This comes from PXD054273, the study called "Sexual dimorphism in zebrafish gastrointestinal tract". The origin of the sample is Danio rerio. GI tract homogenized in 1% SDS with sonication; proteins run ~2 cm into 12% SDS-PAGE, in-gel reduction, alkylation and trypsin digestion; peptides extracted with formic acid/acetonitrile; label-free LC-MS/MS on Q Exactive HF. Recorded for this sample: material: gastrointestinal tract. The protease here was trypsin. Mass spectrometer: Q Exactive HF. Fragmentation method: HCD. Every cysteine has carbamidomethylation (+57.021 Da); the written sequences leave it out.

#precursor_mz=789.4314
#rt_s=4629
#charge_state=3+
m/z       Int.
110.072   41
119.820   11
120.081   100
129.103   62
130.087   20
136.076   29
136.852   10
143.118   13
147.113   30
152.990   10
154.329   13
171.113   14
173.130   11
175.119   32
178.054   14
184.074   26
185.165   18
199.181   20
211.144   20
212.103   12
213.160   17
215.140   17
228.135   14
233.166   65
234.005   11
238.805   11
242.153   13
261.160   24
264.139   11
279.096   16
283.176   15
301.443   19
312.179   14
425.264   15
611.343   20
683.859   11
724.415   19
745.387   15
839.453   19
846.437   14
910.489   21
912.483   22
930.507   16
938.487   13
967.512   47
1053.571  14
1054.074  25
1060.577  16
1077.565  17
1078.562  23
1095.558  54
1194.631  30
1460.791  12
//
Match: FIGPGVNLFNLVQGADLWLHR
Match confidence: very strong
Also possible: nothing close
Chemical formula: C112H168N30O27
Intensity explained: 57%
Cleavages seen: 11 of 20
Protein: UDP glucuronosyltransferase 5 family, polypeptide B4 (ugt5b4, A1L1P5)
Order not fixed by the main ion series: F1-I2, G3-L11
Peak annotations:
* 175.12 = y1 +R
* 312.18 = y2 +H
* 425.26 = y3 +L
* 611.34 = y4 +W
* 724.42 = y5 +L
* 839.45 = y6 +D
* 910.49 = y7 +A
* 967.51 = y8 +G
* 1095.56 = y9 +Q
* 1194.63 = y10 +V
* 1053.57 = y19++
* 261.16 = b2 +FI
* 1077.57 = y9-H2O
* 233.17 = a2
* 143.12 = int. IG-CO
* 171.11 = int. IG
* 185.17 = int. LV-CO
* 212.10 = int. GPG
* 213.16 = int. LV
* 228.14 = int. NL
* 110.07 = Imm-H
* 120.08 = Imm-F
* 1054.07 = y19++ 13C
* 1078.56 = y9-H2O 13C